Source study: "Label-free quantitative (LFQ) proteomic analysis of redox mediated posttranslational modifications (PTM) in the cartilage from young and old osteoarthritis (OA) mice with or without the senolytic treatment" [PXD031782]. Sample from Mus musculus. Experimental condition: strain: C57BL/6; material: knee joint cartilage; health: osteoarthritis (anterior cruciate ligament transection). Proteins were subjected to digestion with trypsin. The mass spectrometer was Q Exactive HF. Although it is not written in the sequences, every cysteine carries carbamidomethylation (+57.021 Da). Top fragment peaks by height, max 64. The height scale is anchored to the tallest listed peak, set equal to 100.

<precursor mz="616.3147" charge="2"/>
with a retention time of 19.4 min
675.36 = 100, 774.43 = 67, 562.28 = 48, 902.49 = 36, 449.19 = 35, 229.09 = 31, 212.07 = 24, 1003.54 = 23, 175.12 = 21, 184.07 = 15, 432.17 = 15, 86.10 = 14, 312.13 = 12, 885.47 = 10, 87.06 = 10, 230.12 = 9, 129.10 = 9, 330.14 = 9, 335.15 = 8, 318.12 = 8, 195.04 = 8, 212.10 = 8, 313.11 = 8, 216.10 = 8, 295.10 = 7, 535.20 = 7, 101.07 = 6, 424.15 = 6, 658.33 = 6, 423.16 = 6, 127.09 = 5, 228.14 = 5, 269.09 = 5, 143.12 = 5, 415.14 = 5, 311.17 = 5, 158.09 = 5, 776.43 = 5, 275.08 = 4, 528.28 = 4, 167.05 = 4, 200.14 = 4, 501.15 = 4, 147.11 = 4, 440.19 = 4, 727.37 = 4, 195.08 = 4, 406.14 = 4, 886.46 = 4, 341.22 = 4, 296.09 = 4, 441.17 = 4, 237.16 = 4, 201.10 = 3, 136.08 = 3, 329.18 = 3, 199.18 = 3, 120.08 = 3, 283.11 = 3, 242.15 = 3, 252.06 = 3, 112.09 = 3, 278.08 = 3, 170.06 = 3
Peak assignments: y1 (175.12); y2 (335.15); y3 (449.19); y4 (562.28); y5 (675.36); y6 (774.43); y7 (902.49); y8 (1003.54); b2 (229.09); b3 (330.14); y1-NH3 (158.09); y2-NH3 (318.12); y3-NH3 (432.17); y5-NH3 (658.33); b2-NH3 (212.07); b3-H2O (312.13); b3-NH3 (313.11); b4-H2O (440.19); b4-NH3 (441.17); a1 (87.06); a2 (201.10); int. QV-CO (200.14); int. TQ-H2O (212.10); int. NT (216.10); int. QV (228.14); int. TQ (230.12); int. NC (275.08); int. TQV-H2O (311.17); int. TQV (329.18); int. QVL (341.22); Imm-L/I (86.10); Imm-Q (101.07); Imm-R-NH3 (112.09)
Call: NNTQVLINCR
Probability correct: 0.99
Calculated monoisotopic mass: 1230.6139 Da | Error: +0.8 ppm | Explained intensity: 78% | Bonds covered: 8 of 9 | From protein: Small nuclear ribonucleoprotein Sm D2 (Snrpd2, P62317) | Protein positions: 38-47 | Species: Mus musculus